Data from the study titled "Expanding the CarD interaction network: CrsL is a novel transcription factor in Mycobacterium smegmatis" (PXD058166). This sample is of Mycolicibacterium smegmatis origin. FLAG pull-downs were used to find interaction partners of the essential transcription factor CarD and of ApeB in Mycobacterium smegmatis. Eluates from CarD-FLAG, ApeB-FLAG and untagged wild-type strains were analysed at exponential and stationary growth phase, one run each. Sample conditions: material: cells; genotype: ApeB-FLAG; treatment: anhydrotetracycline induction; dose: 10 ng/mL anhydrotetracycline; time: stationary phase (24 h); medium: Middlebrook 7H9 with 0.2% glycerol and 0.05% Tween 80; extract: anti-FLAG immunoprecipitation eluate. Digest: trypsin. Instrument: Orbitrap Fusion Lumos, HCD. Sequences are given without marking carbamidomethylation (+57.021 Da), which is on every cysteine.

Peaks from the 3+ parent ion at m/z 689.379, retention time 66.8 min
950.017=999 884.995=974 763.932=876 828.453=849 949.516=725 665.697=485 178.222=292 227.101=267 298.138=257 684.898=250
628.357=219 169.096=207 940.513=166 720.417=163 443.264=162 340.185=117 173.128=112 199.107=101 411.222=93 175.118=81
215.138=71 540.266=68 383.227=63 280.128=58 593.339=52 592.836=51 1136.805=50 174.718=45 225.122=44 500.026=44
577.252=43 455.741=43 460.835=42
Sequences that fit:
  APELESALALADRLQELAR	99%
Calculated mass: 2065.1168 Da
Matched intensity: 90%
Bonds covered: 11 of 18
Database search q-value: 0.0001
Observed mass: 2065.115 Da
Order not fixed by the main ion series: L10-D12, R13-A18
Fragment ions: y(1) +R 175.12; y(7)^2+ 443.26; y(10)^2+ +LAD 592.84; y(11)^2+ +A 628.36; y(12)^2+ +L 684.90; y(13)^2+ +A 720.42; y(14)^2+ +S 763.93; y(15)^2+ +E 828.45; y(16)^2+ +L 885.00; y(17)^2+ +E 949.52; y(18)^3+ +P 665.70; b(2) +AP 169.10; b(3) +E 298.14; b(4) +L 411.22; b(5) +E 540.27; y(17)-H2O^2+ 940.51; b(3)-H2O 280.13; a(4) 383.23; int PE-CO 199.11; int PE 227.10; int PEL 340.19; y(10)^2+ isotope 593.34; y(17)^2+ isotope 950.02